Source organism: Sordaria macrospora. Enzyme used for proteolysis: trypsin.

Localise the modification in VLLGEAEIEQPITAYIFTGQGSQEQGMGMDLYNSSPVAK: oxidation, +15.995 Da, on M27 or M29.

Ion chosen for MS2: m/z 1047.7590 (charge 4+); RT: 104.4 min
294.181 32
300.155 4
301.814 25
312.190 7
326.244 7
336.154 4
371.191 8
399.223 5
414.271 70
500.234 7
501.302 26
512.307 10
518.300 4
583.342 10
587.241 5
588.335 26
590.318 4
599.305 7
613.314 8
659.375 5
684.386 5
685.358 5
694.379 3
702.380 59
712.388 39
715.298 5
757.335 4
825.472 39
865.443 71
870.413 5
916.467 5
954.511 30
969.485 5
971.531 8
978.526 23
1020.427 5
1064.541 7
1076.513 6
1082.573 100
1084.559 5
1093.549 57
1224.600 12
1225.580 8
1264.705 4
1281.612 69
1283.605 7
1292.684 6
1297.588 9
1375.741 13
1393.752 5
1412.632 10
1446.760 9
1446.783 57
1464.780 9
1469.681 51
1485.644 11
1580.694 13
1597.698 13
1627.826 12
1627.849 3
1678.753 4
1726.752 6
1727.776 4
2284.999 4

The modification is placed on M27, which gives VLLGEAEIEQPITAYIFTGQGSQEQGM(ox)GMDLYNSSPVAK. Modification at M27 explains y11 at 1224.600 and y12 at 1281.612; modification at M29 does not.

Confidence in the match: 99%
Matched peaks:
1082.573 → b10
865.443 → y8
414.271 → y4
1281.612 → y12
702.380 → y7
1093.549 → y10
1446.783 → b14-H2O
712.388 → b7
825.472 → b8
294.181 → int(PIT-H2O)
954.511 → b9
588.335 → y6
501.302 → y5
978.526 → y9
1375.741 → b13-H2O
1224.600 → y11
583.342 → b6
512.307 → b5
1464.780 → b14
371.191 → int(IEQ)
312.190 → int(PIT)
500.234 → int(EIEQ)
326.244 → b3
1076.513 → y10-NH3
659.375 → int(PITAYI)
685.358 → y7-NH3
1393.752 → b13
336.154 → int(TAY)
300.155 → int(LGE)
1627.849 → b15
694.379 → b7-H2O